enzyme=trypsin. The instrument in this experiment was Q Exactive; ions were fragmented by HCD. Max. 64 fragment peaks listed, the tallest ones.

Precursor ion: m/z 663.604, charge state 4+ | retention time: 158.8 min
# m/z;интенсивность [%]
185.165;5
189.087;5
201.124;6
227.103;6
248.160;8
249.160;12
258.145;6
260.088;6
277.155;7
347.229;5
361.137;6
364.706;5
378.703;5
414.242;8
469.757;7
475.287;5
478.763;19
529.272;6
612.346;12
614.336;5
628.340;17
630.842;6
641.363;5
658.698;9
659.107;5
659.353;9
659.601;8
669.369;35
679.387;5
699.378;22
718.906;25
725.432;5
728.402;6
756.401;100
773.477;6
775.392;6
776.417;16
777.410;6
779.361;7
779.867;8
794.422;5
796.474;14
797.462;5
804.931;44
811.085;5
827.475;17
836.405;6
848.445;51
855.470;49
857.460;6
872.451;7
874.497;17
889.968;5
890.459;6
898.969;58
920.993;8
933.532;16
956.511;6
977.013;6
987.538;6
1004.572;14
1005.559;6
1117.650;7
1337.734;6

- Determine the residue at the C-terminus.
  Lysine (K)

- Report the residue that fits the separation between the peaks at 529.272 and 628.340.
  For a gap of 99.068, the match is valine (V), with residue mass 99.068.

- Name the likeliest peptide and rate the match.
  DGRISVAGVTSGN[Deamidated]VGYLAHAIHQVTK - almost certain, 99%

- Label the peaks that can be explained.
  - b8, 756.401
- y17 2+, 898.969
- y16 2+, 848.445
- b9, 855.470
- y15 2+, 804.931
- y12 2+, 669.369
- y13 2+, 718.906
- b7, 699.378
- b10 2+, 478.763
- a9, 827.475
- b6, 628.340
- y14 2+, 776.417
- y8, 933.532
- y7, 796.474
- y9, 1004.572
- internal YL-CO, 249.160
- y5, 612.346
- precursor-NH3 4+, 659.353
- precursor-NH3 4+ 13C, 659.601
- y2, 248.160
- y10, 1117.650
- internal YL, 277.155
- b10-H2O 2+, 469.757
- internal SVA, 258.145
- internal IS, 201.124
- b10, 956.511
- y12, 1337.734
- y17-NH3 2+, 890.459
- internal SGN[Deamidated], 260.088
- y19 2+, 977.013
- b5, 529.272
- a8, 728.402
- internal TSGN[Deamidated], 361.137
- y9-NH3, 987.538
- precursor-H2O 4+, 659.107
- y4, 475.287
- y6, 725.432
- b8 2+, 378.703
- internal TS, 189.087
- y17-H2O 2+, 889.968
- y3, 347.229